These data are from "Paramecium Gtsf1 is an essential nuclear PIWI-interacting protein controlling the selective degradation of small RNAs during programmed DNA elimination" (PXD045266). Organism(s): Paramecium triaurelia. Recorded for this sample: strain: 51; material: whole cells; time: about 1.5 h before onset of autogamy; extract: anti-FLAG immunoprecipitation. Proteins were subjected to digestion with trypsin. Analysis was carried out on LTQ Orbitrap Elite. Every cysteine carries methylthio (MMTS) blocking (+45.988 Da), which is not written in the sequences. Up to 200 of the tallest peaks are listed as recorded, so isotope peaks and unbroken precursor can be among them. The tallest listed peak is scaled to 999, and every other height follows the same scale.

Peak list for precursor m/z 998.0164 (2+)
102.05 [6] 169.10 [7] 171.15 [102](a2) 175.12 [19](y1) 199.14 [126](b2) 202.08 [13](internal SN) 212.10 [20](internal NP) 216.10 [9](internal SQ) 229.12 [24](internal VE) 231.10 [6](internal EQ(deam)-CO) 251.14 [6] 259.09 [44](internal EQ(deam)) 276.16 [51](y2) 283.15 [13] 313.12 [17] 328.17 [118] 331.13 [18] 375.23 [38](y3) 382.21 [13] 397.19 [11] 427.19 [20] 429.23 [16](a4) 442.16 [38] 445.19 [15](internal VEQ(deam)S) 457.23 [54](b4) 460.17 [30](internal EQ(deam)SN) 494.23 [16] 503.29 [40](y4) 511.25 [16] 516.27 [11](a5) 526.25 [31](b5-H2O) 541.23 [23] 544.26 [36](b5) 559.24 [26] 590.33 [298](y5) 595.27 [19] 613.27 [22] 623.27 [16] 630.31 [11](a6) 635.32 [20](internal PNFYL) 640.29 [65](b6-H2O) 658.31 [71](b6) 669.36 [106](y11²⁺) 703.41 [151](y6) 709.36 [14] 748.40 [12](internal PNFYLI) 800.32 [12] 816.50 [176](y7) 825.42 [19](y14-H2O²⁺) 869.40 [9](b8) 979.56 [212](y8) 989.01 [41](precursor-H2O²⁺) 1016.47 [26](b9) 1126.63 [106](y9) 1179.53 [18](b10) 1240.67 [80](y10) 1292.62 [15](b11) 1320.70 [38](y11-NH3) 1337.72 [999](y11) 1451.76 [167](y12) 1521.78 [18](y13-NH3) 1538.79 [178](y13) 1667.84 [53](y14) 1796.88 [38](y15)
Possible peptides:
* VVEQ(deam)SNPNFYLISQVTR 0.99
Modified residues: deamidation on Q4 | Error: +3.7 ppm | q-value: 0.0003